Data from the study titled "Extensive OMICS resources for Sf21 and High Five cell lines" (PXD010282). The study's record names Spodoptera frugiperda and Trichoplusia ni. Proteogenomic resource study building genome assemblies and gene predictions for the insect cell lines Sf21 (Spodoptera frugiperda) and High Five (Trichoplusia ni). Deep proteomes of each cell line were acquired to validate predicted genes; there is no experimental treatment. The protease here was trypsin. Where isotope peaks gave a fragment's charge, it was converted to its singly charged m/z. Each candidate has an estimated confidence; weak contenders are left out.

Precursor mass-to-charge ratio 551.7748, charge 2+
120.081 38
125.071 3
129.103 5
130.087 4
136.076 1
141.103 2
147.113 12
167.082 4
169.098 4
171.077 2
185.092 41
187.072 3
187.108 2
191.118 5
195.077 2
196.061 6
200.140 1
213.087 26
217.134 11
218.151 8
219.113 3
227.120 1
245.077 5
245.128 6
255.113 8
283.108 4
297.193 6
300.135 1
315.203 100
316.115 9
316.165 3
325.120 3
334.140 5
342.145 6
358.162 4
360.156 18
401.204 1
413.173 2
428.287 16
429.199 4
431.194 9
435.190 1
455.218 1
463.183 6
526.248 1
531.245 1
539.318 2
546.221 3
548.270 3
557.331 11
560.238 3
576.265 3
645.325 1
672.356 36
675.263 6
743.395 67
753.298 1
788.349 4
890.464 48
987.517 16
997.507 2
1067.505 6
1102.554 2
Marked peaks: imm. F (120.081); y1-H2O (129.103); y1-NH3 (130.087); internal-PA-CO (141.103); y1 (147.113); internal-PA (169.098); a2 (185.092); internal-AD (187.072); internal-FA-CO (191.118); b2-H2O (195.077); y2-H2O (200.140); b2 (213.087); internal-PF-CO (217.134); y2 (218.151); internal-FA (219.113); internal-DE (245.077); internal-PF (245.128); y3-H2O (297.193); y3 (315.203); internal-ADE (316.115); internal-PFA (316.165); internal-FAD (334.140); b3-H2O (342.145); internal-DEL (358.162); b3 (360.156); y4 (428.287); internal-ADEL (429.199); b4 (431.194); internal-DELP (455.218); internal-FADE (463.183); y5-H2O (539.318); b5 (546.221); y5 (557.331); internal-PFADE (560.238); y6 (672.356); b6 (675.263); y7 (743.395); b7 (788.349); y8 (890.464); y9 (987.517)
Putative peptide: DPFADELPAK - high
Modifications: none; Elemental formula: C50H75N11O17; Precursor mass error: +0.7 ppm; Bond coverage: 9 of 9; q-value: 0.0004; Protein: Aconitate hydratase, mitochondrial (LOC113494725, A0A7E5VL02); Position in protein: 532-541; Precursor neutral mass: 1101.535 Da; Cleavage: one end was not made by the enzyme